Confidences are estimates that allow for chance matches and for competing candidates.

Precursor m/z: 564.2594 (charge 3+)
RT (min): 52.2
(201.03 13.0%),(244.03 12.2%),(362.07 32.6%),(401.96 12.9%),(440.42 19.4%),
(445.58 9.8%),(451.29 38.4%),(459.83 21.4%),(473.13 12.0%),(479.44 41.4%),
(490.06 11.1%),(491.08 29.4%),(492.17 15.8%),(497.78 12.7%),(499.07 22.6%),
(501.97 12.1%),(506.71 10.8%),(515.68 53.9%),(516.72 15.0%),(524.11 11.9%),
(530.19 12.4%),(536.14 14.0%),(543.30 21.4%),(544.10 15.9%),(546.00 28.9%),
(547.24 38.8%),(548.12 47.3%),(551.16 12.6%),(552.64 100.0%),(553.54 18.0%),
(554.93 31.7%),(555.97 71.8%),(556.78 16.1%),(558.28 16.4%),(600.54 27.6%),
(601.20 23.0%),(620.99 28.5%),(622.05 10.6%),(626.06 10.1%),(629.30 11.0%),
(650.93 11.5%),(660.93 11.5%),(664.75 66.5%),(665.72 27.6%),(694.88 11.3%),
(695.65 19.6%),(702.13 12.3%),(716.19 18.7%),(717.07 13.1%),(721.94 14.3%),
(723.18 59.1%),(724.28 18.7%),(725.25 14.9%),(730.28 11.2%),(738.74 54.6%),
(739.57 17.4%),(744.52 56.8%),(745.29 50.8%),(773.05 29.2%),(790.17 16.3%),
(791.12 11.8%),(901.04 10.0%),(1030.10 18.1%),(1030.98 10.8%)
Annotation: 362.07 (y3), 491.08 (y4), 790.17 (y7), 459.83 (y8++), 721.94 (y12++), 626.06 (b5), 451.29 (b7++), 1030.10 (b8), 515.68 (b8++), 600.54 (b10++), 473.13 (y4-H2O), 773.05 (b6 or b13++), 558.28 (prec-H2O+++), 1030.98 (b8 13C)
Possible sequences:
  TFM[Oxidation]ETFQEVAESQK: 75%

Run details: Digested with trypsin. Fragmentation type: CID. Fragment tolerance: 0.5 m/z.